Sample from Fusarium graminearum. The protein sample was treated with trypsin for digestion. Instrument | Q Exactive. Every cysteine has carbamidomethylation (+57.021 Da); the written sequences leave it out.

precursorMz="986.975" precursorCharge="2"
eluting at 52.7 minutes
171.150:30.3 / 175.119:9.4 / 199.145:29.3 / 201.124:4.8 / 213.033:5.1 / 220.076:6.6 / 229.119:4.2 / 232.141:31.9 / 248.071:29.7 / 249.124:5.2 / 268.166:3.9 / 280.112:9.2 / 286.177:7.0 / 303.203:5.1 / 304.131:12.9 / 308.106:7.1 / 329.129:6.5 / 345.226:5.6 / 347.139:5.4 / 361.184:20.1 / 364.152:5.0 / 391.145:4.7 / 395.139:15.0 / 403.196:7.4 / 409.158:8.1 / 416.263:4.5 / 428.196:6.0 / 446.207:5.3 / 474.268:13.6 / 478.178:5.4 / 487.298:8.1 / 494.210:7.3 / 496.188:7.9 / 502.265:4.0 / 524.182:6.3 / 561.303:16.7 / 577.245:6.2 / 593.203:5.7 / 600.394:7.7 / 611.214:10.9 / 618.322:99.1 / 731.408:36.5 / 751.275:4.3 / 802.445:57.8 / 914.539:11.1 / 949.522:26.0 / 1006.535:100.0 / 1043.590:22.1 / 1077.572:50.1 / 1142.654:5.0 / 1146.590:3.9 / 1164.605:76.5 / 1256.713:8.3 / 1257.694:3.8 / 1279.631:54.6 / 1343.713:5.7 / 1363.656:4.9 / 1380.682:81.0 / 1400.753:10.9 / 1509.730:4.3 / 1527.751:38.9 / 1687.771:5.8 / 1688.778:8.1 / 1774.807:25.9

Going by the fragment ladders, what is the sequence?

For the precursor at m/z 986.975 in charge state 2+, the neutral mass is 1971.935 Da.

From the C-terminus, the y series, with water plus one proton (19.018) as its origin:
y1 175.119: +156.101 = R
y2 232.141: +57.022 = G
y3 361.184: +129.043 = E
y4 474.268: +113.084 = L/I
y5 561.303: +87.035 = S
y6 618.322: +57.019 = G
y7 731.408: +113.086 = L/I
y8 802.445: +71.037 = A
y9 949.522: +147.077 = F
y10 1006.535: +57.013 = G
y11 1077.572: +71.037 = A
y12 1164.605: +87.033 = S
y13 1279.631: +115.026 = D
y14 1380.682: +101.051 = T
y15 1527.751: +147.069 = F
y16 1687.771: +160.020 = C(+57.02)
y17 1774.807: +87.036 = S
MH+ minus the last y ion: 198.14 = tentatively V + V

b fragments, read from the N-terminus, starting with one proton (1.007):
b2 199.145: +198.138 = tentatively V + V
b3 286.177: +87.032 = S
b4 446.207: +160.030 = C(+57.02)

From these steps alone: [198.138 Da]SCFTDSAGFALGSLEGR. Mass does not tell L from I, so L stands for either.

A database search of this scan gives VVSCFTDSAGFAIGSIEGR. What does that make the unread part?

198.138 = VV (calculated 198.137)
Whole peptide: calculated 1971.936 Da, measured 1971.935.

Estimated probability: 0.99
Interpreted peaks:
171.150 a2
175.119 y1
199.145 b2
201.124 internal SI
220.076 internal SC-CO
232.141 y2
248.071 internal SC
249.124 internal FT
268.166 b3-H2O
280.112 internal CF-CO
286.177 b3
308.106 internal CF
329.129 internal VSC-H2O
347.139 internal VSC
361.184 y3
364.152 internal FTD
391.145 internal CFT-H2O
395.139 internal SCF
409.158 internal CFT
428.196 b4-H2O
446.207 b4
474.268 y4
494.210 internal VSCF
496.188 internal SCFT
524.182 internal CFTD
561.303 y5
618.322 y6
731.408 y7
802.445 y8
949.522 y9
1006.535 y10
1077.572 y11
1146.590 y12-H2O
1164.605 y12
1279.631 y13
1363.656 y14-NH3
1380.682 y14
1509.730 y15-H2O
1527.751 y15
1687.771 y16
1688.778 y16 13C
1774.807 y17